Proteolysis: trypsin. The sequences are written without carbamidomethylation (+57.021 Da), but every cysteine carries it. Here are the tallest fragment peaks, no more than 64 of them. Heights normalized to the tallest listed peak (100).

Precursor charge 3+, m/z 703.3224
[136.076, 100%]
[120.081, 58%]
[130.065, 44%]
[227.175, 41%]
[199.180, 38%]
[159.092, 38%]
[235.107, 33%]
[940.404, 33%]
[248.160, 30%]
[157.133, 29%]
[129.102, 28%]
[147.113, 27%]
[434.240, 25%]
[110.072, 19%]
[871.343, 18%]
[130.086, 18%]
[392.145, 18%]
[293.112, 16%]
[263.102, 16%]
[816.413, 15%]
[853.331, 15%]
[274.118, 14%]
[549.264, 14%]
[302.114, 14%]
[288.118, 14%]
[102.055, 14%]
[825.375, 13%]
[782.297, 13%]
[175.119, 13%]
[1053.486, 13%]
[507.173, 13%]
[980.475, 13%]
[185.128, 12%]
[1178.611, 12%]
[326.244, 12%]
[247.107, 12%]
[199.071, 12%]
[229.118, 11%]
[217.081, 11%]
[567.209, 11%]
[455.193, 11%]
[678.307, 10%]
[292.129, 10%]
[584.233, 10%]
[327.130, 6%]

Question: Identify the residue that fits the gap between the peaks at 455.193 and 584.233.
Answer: The gap is 129.040, which matches glutamate (E), residue mass 129.043.

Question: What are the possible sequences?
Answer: QYYESEALAIDFEDWTK
Match confidence: 99%

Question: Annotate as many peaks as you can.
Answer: 102.055 -> E immonium; 120.081 -> F immonium; 129.102 -> y1-H2O; 130.086 -> y1-NH3; 136.076 -> Y immonium; 147.113 -> y1; 157.133 -> internal-AL-CO; 159.092 -> W immonium; 185.128 -> internal-AL; 199.071 -> internal-ES-H2O; 217.081 -> internal-ES; 229.118 -> internal-ID; 235.107 -> internal-DF-CO; 248.160 -> y2; 263.102 -> internal-DF; 274.118 -> b2-H2O; 288.118 -> internal-SEA; 292.129 -> b2; 293.112 -> internal-YE; 302.114 -> internal-DW; 392.145 -> internal-DFE; 434.240 -> y3; 455.193 -> b3; 507.173 -> internal-DFED; 549.264 -> y4; 567.209 -> b4-NH3; 584.233 -> b4; 678.307 -> y5; 782.297 -> b6-H2O; 825.375 -> y6; 853.331 -> b7-H2O; 871.343 -> b7; 940.404 -> y7; 1053.486 -> y8

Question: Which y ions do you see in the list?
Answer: y1, y2, y3, y4, y5, y6, y7 and y8.

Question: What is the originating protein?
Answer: Corticosteroid-binding globulin (Serpina6, P31211), residues 141 to 157.